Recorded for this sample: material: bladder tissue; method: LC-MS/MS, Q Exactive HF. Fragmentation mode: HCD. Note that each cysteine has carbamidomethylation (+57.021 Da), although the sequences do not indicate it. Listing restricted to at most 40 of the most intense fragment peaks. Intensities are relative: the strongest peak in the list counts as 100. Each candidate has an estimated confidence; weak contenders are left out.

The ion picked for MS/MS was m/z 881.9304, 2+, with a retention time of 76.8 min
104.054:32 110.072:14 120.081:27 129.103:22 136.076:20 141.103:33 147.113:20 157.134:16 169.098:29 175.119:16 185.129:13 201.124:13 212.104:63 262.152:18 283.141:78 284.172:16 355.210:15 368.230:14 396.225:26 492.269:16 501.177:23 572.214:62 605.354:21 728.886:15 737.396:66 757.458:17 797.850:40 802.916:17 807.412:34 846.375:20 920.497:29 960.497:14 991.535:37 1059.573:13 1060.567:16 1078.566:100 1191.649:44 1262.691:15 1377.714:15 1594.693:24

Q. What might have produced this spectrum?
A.
* (+43.01)-DMPNALSALSDLHAHK: high

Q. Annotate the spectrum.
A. 147.113 (y1), 284.172 (y2), 355.210 (y3), 492.269 (y4), 605.354 (y5), 807.412 (y7), 920.497 (y8), 991.535 (y9), 1078.566 (y10), 1191.649 (y11), 1262.691 (y12), 737.396 (y14++), 802.916 (y15++), 501.177 (b4), 572.214 (b5), 129.103 (y1-H2O), 728.886 (y14-NH3++), 157.134 (internal AL-CO), 185.129 (internal AL), 201.124 (internal LS), 212.104 (internal PN), 283.141 (internal PNA), 396.225 (internal PNAL), 104.054 (immonium M), 110.072 (immonium H)

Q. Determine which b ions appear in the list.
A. b4 and b5.

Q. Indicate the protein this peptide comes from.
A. Hemoglobin subunit alpha (HBA1, P69905), residues 76 to 91.

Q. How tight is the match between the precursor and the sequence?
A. A theoretical m/z of 881.9307 puts the error at -0.3 ppm.

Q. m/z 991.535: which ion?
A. mz=991.535; ion=y9; description=the last 9 residues (ALSDLHAHK), charge 1+